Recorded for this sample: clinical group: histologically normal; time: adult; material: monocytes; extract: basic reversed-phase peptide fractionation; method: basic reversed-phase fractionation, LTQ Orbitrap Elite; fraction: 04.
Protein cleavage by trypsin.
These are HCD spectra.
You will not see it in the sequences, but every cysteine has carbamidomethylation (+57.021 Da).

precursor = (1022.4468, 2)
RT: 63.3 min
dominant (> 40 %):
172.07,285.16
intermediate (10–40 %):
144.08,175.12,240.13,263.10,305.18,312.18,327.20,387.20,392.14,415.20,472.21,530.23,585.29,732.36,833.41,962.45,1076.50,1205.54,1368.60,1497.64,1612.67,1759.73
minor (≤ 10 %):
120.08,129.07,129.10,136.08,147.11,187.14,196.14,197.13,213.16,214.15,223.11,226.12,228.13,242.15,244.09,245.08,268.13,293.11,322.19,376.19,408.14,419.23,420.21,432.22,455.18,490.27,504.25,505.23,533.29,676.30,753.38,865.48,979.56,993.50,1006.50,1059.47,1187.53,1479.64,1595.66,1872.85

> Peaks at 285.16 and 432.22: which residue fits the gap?
The gap equals 147.06 and corresponds to phenylalanine (F), which has a residue mass of 147.07.

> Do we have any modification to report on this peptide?
Yes, this peptide carries carbamylation on the N-terminus.

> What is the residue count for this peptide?
It has 15 residues.

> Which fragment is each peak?
* 175.12 = y1 +R
* 312.18 = y2 +H
* 472.21 = y3 +C
* 585.29 = y4 +L
* 732.36 = y5 +F
* 833.41 = y6 +T
* 962.45 = y7 +E
* 1076.50 = y8 +N
* 1205.54 = y9 +E
* 1368.60 = y10 +Y
* 1497.64 = y11 +E
* 1612.67 = y12 +D
* 1759.73 = y13 +F
* 172.07 = b1 +(carb)-Q
* 285.16 = b2 +I
* 432.22 = b3 +F
* 676.30 = b5 +DE
* 455.18 = y3-NH3
* 1059.47 = y8-NH3
* 1187.53 = y9-H2O
* 1479.64 = y11-H2O
* 268.13 = b2-NH3
* 415.20 = b3-NH3
* 530.23 = b4-NH3
* 144.08 = a1
* 244.09 = internal-EN
* 245.08 = internal-DE
* 263.10 = internal-FD
* 293.11 = internal-EY
* 376.19 = internal-IFD
* 392.14 = internal-FDE
* 408.14 = internal-DEY
* 505.23 = internal-IFDE
* 120.08 = imm F
* 136.08 = imm Y

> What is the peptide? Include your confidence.
(carb)-QIFDEYENETFLCHR
Probability: 99%

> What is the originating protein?
MOB-like protein phocein (MOB4, Q9Y3A3), residues 176 to 190.